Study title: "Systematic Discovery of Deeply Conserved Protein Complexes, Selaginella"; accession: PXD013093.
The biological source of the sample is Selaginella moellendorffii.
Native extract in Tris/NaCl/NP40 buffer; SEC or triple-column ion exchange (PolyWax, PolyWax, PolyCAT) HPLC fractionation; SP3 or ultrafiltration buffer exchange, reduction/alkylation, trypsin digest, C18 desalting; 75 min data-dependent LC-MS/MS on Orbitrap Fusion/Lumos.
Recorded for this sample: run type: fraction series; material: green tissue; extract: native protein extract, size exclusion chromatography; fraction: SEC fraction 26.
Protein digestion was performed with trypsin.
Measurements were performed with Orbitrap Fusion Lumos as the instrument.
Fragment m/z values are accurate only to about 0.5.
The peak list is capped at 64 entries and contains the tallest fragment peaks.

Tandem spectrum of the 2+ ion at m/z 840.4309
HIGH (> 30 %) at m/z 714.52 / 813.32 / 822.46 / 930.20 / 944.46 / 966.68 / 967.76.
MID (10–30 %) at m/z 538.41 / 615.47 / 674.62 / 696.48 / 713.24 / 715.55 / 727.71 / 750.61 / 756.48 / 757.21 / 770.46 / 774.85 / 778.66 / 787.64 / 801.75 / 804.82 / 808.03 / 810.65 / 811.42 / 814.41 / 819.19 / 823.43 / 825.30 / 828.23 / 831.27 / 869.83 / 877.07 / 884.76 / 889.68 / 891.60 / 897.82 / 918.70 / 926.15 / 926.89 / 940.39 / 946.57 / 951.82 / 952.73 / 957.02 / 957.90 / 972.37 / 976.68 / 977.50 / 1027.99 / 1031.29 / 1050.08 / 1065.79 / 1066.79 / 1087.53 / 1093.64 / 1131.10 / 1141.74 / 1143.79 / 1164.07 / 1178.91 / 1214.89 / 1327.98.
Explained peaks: 778.66 [y(8)] | 966.68 [y(10)] | 1065.79 [y(11)] | 1178.91 [y(12)] | 615.47 [b(6)] | 714.52 [b(7)] | 1143.79 [b(12)] | 1214.89 [b(13)] | 696.48 [b(7)-H2O] | 715.55 [b(7) iso1] | 967.76 [y(10) iso1] | 1066.79 [y(11) iso1]
Plausible peptides:
1. ETAEALVSTGLAALGYN (high)
Mods: none; Monoisotopic mass: 1678.8414 Da; Error: +3.5 ppm; Share of listed intensity explained: 28%; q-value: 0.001; Measured neutral mass: 1678.847 Da; Order not shown by the fragments: E1-A5, S8-T9, G10-A12, L14-N17